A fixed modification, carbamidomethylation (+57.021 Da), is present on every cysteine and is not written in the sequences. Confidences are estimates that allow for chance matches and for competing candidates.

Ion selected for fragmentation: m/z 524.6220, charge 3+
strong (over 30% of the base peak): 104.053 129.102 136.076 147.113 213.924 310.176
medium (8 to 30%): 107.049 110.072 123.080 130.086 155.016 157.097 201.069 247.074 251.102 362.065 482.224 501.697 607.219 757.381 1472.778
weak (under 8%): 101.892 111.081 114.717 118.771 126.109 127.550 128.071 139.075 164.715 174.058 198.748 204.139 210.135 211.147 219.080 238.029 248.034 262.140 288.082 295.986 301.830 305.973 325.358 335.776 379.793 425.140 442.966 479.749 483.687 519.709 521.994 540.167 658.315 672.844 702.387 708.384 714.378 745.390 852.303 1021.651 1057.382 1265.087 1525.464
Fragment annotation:
- y1 +K, 147.113
- y2 +D, 262.140
- y6, 702.387
- y12²⁺, 708.384
- y13 +G, 1472.778
- b2 +VG, 157.097
- b7, 757.381
- y1-NH3, 130.086
- a2, 129.102
Best hit: VGSLREDIGQRVDK
Estimated confidence: 90%
Mods: none
Elemental formula: C65H114N22O23
Calculated mass: 1570.8427 Da
Matched intensity: 25%
Bonds covered: 6 of 13
Source protein: Phycobiliprotein ApcE (apcE, Q55544)
Location: 672-685
Taxon: Synechocystis sp.
Neutral mass: 1570.844 Da
Order not shown by the fragments: S3-D7, G9-V12

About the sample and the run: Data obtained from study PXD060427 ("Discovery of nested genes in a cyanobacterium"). Species: Synechocystis sp. PCC 6803. Conditions of this sample: strain: PCC 6803; material: cells; genotype: wild type with plasmid pVZ322S expressing Chr1_116115-3xFLAG; treatment: bait: Chr1_116115-3xFLAG; time: 24 h after rhamnose induction; medium: CD medium (high-density cultivation); extract: anti-FLAG co-immunoprecipitation eluate. The protein sample was treated with trypsin for digestion. Measurements were performed with Q Exactive HF as the instrument. Fragments with a clear isotope pattern were recalculated as singly charged ions.